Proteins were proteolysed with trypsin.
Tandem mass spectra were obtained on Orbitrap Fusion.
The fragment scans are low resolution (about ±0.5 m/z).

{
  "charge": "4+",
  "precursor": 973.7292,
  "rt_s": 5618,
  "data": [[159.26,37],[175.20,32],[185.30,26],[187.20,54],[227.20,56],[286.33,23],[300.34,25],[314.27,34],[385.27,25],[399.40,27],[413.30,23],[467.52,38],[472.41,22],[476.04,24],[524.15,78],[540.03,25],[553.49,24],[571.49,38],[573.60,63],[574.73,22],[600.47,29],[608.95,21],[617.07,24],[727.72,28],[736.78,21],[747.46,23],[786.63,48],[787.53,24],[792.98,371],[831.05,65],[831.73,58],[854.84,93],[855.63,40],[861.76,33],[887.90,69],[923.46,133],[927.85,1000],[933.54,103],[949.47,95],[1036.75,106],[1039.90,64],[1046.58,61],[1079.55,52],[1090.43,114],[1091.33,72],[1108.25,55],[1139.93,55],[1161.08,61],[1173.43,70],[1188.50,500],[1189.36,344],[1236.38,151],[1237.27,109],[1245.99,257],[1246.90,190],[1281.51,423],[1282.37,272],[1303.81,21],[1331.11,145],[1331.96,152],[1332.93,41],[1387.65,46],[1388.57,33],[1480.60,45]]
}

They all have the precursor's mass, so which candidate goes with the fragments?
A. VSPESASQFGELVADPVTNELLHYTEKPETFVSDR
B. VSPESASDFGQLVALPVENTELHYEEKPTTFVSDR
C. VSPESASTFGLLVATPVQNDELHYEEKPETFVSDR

A fits best. b and y ions matched to peaks: 26 for A, 13 for B and 11 for C.

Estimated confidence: very high
Matched peaks: [(1188.50, "y20(2+)"), (1281.51, "y22(2+)"), (1245.99, "y21(2+)"), (1236.38, "y33(3+) or y21-18(2+)"), (1331.11, "y23(2+)"), (1090.43, "y18(2+)"), (933.54, "b9"), (854.84, "y22(3+)"), (187.20, "b2"), (159.26, "a2"), (175.20, "y1"), (413.30, "b4")]